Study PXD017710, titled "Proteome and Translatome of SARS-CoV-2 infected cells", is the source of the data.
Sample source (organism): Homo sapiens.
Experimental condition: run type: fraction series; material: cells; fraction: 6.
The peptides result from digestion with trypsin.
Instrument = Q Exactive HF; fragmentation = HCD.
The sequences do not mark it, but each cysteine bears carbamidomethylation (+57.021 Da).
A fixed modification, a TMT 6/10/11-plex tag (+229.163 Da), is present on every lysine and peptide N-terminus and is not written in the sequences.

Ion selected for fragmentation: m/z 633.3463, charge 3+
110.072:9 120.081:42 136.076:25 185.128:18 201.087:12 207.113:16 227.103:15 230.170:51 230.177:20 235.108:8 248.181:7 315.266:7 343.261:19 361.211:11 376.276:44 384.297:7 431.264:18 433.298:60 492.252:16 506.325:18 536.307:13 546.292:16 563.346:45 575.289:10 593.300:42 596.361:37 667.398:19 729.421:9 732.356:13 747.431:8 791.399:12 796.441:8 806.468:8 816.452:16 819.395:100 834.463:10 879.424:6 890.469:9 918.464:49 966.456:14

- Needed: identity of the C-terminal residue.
  Residue: lysine (K).

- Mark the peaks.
  376.28 y(1)+ +K
433.30 y(2)+ +G
596.36 y(3)+ +Y
667.40 y(4)+ +A
796.44 y(5)+ +E
361.21 b(1)+ +M
492.25 b(2)+ +M
593.30 b(3)+ +T
819.40 b(5)+ +PE
918.46 b(6)+ +V
575.29 b(3)-H2O+
791.40 a(5)+
890.47 a(6)+
185.13 internal-LA
201.09 internal-AE
207.11 internal-AY-CO
227.10 internal-PE
235.11 internal-AY
136.08 Imm-Y
230.17 whole tag

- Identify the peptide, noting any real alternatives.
  MMTPEVLAEAYGK
Assignment confidence: 0.99
Alternative assignments: none found

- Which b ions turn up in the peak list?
  b1, b2, b3, b5 and b6.

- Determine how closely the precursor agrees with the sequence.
  Against the calculated m/z of 633.3438, the error is +4.0 ppm.